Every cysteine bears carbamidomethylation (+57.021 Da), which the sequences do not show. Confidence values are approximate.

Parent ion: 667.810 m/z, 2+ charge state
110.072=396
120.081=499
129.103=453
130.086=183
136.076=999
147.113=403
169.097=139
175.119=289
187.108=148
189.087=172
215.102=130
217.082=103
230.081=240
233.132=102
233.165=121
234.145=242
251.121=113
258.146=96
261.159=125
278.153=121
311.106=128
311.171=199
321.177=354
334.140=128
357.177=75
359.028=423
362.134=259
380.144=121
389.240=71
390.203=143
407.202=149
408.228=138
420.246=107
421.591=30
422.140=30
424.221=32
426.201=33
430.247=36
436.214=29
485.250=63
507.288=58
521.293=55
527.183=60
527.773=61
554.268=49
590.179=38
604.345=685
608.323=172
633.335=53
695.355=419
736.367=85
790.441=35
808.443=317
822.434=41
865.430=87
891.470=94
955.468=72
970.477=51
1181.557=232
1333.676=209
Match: DTYM(ox)LSSTVSSK
Chance of being right: 0.99
Modifications: oxidation on M4; Explained intensity: 43%; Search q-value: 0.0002; Protein match: Phosphopentomutase (Pgm2, Q7TSV4); Position in protein: 379-390; Species: Mus musculus; Precursor neutral mass: 1333.605 Da; Order not shown by the fragments: D1-T2
Peak labels:
* 129.103 = y(1)-H2O+
* 130.086 = y(1)-NH3+
* 136.076 = Y immonium
* 147.113 = y(1)+
* 189.087 = a(2)+
* 217.082 = b(2)+
* 234.145 = y(2)+
* 321.177 = y(3)+
* 362.134 = b(3)-H2O+
* 380.144 = b(3)+
* 420.246 = y(4)+
* 521.293 = y(5)+
* 527.183 = b(4)+
* 608.323 = y(6)+
* 695.355 = y(7)+
* 808.443 = y(8)+
* 955.468 = y(9)+

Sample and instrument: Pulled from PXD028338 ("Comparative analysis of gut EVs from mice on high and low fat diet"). Sample origin: Mus musculus. The study asks whether the gut senses metabolic changes and passes them to other tissues through extracellular vesicles. Small intestine-derived extracellular vesicles from mice fed a low-fat diet (healthy) or a high-fat diet (diet-induced prediabetes) were compared by label-free proteomics, with three mice per diet. The proteins underwent trypsin digestion. Note that the instrument was Q Exactive HF.